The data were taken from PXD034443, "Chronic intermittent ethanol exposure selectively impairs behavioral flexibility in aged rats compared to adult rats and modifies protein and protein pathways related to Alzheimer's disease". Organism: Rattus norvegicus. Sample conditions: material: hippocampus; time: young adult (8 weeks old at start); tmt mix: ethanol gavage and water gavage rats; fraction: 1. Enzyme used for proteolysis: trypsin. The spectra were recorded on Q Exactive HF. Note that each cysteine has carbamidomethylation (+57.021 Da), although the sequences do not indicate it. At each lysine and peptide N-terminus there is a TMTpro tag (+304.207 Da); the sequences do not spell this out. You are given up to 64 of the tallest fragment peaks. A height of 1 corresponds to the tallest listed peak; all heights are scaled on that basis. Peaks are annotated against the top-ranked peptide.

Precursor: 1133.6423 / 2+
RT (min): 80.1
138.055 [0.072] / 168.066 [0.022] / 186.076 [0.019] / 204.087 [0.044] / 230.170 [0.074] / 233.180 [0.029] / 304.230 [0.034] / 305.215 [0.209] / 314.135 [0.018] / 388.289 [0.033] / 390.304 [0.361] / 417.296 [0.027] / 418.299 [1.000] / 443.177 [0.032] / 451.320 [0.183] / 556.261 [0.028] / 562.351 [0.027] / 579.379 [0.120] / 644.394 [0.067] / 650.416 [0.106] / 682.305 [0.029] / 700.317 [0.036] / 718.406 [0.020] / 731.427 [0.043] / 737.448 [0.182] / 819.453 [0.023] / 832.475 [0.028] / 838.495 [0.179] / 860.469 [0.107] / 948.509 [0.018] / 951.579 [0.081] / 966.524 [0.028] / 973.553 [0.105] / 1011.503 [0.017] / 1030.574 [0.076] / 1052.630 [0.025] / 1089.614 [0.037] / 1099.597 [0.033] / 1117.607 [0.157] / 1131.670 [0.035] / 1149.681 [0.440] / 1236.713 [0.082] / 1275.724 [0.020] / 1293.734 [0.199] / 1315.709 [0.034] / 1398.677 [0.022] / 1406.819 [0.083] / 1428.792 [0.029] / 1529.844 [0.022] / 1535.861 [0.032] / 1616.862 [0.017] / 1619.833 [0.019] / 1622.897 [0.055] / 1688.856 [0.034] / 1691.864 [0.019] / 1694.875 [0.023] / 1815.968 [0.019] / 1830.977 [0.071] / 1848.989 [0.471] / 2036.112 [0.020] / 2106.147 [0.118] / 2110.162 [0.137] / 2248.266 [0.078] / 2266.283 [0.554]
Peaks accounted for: {"451.320": "y1 +K", "579.379": "y2 +Q", "650.416": "y3 +A", "737.448": "y4 +S", "838.495": "y5 +T", "951.579": "y6 +L", "1052.630": "y7 +T", "1149.681": "y8 +P", "1236.713": "y9 +S", "1293.734": "y10 +G", "1406.819": "y11 +L", "1535.861": "y12 +E", "1622.897": "y13 +S", "1848.989": "y15 +PE", "418.299": "b1 +I", "644.394": "b3 +PE", "731.427": "b4 +S", "860.469": "b5 +E", "973.553": "b6 +L", "1030.574": "b7 +G", "1117.607": "b8 +S", "1315.709": "b10 +PT", "1428.792": "b11 +L", "1529.844": "b12 +T", "1616.862": "b13 +S", "1815.968": "b15 +AQ", "562.351": "y2-NH3", "1131.670": "y8-H2O", "1275.724": "y10-H2O", "1830.977": "y15-H2O", "1099.597": "b8-H2O", "390.304": "a1", "832.475": "a5", "1089.614": "a8", "2266.283": "prec", "314.135": "internal-PES", "443.177": "internal-PESE", "556.261": "internal-PESEL", "305.215": "intact tag"}
Candidate sequences:
  IPESELGSPTLTSAQK	0.99
PTMs: only the fixed ones
Theoretical neutral mass: 2265.2713 Da
Error: -0.6 ppm
Matched intensity: 84%
Cleavages seen: 14 of 15
Species: Rattus norvegicus
Order not shown by the fragments: P2-E3